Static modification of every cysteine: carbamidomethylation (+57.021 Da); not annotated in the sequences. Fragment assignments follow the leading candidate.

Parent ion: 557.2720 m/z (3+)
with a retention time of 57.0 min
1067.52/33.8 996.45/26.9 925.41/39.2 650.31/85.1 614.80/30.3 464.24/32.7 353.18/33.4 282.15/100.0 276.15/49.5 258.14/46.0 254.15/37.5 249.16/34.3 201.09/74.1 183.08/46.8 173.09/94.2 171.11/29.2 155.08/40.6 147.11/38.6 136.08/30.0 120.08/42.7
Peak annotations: 147.11 = y1 +K, 276.15 = y2 +E, 614.80 = y10++, 650.31 = y11++ +A, 201.09 = b2 +EA, 258.14 = y2-H2O, 183.08 = b2-H2O, 282.15 = b3-H2O, 353.18 = b4-H2O, 173.09 = a2, 171.11 = internal AV, 120.08 = Imm-F
Match: EAVAAFGRGECFVEK (0.90)
Monoisotopic mass: 1668.7930 Da; Error: +0.7 ppm; Explained intensity: 71%; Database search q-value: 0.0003; Observed mass: 1668.794 Da

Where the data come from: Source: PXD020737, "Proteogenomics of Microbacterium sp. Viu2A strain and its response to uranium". The sample under study is from Microbacterium sp. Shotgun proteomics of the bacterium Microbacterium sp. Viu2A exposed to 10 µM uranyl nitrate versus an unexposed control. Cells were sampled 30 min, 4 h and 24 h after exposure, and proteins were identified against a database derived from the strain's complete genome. The sample: strain: Viu2A. Protein digestion was performed with trypsin. The measurements were made on Q Exactive HF.